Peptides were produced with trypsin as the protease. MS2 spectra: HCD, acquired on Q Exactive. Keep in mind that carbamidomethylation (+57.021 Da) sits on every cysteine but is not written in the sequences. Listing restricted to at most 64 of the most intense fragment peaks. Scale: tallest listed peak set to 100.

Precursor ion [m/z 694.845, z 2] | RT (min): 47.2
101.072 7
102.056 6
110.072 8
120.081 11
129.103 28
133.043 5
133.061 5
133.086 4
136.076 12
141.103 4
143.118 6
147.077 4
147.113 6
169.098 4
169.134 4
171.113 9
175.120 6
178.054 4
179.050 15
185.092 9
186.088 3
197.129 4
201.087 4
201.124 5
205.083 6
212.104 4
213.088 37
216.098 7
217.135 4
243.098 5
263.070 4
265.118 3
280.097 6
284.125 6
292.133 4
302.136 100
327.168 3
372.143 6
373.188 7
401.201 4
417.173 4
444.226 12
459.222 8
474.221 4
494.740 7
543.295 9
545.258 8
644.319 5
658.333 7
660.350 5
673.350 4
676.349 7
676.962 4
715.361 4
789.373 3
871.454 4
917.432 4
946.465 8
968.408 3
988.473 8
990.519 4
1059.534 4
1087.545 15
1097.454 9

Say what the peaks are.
{"Q immonium": 101.07, "E immonium": 102.06, "F immonium": 120.08, "y2": 205.08, "y3-18": 284.13, "y3": 302.14, "b3-18": 327.17, "int. PFQ": 373.19, "y4": 401.20, "int. APFQ": 444.23, "b8^2": 459.22, "b4": 474.22, "b9^2": 494.74, "int. PFQAV": 543.30, "b5": 545.26, "y12^2": 644.32, "b7": 789.37, "b8": 917.43, "b9": 988.47, "b10": 1087.55}

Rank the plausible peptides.
TDKEAPFQAVPDA, 99%